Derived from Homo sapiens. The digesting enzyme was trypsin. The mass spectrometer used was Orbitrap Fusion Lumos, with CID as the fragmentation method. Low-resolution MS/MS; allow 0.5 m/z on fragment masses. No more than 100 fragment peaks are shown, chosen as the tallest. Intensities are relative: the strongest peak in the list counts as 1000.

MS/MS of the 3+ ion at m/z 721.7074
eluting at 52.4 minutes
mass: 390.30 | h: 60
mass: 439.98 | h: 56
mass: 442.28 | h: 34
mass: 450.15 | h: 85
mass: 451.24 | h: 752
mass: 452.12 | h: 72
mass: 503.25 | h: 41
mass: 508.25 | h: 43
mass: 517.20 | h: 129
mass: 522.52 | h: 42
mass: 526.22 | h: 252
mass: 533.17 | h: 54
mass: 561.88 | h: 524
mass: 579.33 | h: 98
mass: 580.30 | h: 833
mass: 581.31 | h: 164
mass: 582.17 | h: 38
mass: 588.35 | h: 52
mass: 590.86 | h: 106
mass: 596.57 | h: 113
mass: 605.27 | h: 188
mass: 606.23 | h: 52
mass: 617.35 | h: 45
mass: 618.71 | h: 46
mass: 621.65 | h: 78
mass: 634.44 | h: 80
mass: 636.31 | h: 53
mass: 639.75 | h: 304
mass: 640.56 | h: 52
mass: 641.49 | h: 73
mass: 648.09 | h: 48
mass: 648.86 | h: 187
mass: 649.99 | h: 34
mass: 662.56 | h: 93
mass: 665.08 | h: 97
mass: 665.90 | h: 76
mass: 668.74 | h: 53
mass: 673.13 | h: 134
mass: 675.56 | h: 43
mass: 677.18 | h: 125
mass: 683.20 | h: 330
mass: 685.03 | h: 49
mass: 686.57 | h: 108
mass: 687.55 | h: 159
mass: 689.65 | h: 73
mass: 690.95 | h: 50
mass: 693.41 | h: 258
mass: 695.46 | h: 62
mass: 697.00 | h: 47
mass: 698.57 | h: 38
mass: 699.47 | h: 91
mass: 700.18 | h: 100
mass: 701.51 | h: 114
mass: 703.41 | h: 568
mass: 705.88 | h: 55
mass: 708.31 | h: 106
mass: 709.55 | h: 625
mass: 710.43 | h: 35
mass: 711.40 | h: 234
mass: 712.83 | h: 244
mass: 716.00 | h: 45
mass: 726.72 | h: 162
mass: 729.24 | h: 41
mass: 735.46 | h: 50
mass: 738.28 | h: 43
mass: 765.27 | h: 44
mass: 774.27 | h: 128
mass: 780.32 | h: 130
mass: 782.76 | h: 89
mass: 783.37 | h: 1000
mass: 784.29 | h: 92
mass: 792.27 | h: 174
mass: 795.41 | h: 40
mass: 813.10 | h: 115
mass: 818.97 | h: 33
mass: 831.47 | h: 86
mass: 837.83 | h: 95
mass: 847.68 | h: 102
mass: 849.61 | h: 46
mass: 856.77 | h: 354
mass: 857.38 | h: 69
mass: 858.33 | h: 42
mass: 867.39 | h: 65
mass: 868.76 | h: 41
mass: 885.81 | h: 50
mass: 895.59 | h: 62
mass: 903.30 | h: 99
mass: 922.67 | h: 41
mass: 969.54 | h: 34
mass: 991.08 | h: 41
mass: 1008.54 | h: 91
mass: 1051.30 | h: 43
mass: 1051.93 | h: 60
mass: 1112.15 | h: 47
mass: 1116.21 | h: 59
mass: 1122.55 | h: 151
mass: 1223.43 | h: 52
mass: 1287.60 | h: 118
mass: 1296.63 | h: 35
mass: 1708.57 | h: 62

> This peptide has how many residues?
Residues: 15.

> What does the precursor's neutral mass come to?
2162.100 Da, which is the difference m/z − 1.00728 multiplied by 3.

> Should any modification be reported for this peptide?
Yes: a TMTpro tag on the N-terminus and a TMTpro tag on K15.

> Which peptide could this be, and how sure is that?
#1 (+304.21)-ENEMATAASSSSLEK(+304.21) [0.99]

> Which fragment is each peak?
y1 = 451.24 | y2 = 580.30 | y3 = 693.41 | y5 = 867.39 | b3 = 677.18 | b7 = 1051.30 | b7(2+) = 526.22 | b8 = 1122.55 | b8(2+) = 561.88 | b9(2+) = 605.27 | b10 = 1296.63 | b10(2+) = 648.86 | b13(2+) = 792.27 | b14(2+) = 856.77 | b7-H2O(2+) = 517.20 | b10-H2O(2+) = 639.75 | b11-H2O(2+) = 683.20 | b12-H2O(2+) = 726.72 | b13-H2O(2+) = 783.37 | y4 or a4 = 780.32 | y1+i = 452.12 | y2+i = 581.31

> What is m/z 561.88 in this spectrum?
The signal at m/z 561.88 corresponds to b8(2+), namely the first 8 residues (ENEMATAA), charge 2+.

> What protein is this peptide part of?
Actin, alpha skeletal muscle (ACTA1, P68133), residues 226 to 240 (not unique: other genes encoding it, 3).

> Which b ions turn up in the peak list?
b3, b7, b8, b9, b10, b13 and b14.